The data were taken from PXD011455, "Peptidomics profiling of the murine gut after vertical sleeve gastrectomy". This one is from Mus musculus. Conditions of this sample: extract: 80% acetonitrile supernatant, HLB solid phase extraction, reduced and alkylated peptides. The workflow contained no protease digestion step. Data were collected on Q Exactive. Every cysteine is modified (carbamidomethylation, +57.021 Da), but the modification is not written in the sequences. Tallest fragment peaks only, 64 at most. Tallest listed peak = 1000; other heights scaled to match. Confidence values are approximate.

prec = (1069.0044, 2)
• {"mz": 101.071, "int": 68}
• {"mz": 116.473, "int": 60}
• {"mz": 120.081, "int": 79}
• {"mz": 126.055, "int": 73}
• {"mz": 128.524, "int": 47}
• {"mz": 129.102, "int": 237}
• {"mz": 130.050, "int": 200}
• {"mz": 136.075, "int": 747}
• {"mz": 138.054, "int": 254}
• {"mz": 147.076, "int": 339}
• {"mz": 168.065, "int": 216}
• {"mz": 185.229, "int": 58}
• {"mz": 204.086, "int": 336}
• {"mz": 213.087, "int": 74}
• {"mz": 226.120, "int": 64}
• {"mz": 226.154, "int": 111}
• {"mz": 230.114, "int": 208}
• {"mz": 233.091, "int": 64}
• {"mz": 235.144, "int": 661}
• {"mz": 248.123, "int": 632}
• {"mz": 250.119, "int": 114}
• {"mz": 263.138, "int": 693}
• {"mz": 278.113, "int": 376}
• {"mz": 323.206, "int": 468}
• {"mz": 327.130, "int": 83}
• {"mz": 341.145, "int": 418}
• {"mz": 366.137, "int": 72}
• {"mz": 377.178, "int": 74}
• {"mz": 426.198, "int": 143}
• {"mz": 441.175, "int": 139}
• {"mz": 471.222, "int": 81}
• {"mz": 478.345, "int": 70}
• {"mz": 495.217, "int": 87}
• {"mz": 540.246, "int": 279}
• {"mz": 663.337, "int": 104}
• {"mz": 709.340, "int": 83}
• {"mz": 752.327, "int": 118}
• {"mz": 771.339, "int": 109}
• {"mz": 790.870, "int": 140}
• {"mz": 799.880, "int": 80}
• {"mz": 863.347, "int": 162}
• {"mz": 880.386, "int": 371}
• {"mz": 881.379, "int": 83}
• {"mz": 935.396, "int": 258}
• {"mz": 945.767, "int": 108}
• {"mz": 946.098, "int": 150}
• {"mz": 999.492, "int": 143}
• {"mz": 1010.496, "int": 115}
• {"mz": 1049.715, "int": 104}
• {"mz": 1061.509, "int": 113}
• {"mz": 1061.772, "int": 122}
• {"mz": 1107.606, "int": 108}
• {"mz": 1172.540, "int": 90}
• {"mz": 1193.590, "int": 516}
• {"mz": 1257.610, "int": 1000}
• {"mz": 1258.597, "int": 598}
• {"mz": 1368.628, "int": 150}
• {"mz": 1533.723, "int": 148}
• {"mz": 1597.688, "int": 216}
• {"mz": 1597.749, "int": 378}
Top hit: VYYNPDQPPKPGM[Oxidation]IDSATQ (high); else VYYNPDQPPKP[Oxidation]GMIDSATQ (very low)
The site of the modification is ambiguous.
Modified residues: oxidation on M13
Formula: C94H141N23O32S
Precursor error: +5.1 ppm
Bonds covered: 8 of 18
Protein: Fibrinogen gamma chain (Fgg, Q8VCM7)
Protein's organism: Mus musculus
Precursor neutral mass: 2135.994 Da
Assigned peaks (top candidate): 101.071 imm. Q, 130.050 y1-NH3, 136.075 imm. Y, 147.076 y1, 213.087 int(PD), 226.120 int(QP), 226.154 int(PK), 230.114 y2-H2O, 235.144 a2, 248.123 y2, 250.119 int(YN-CO), 263.138 b2, 278.113 int(YN), 323.206 int(PPK), 327.130 int(NPD), 341.145 int(PDQ), 426.198 b3, 441.175 int(YYN), 540.246 b4, 752.327 b6, 790.870 y15-NH3^2+, 799.880 b14-H2O^2+, 863.347 b7-NH3, 880.386 b7, 935.396 y9, 1257.610 y12, 1368.628 y13-NH3, 1597.749 y15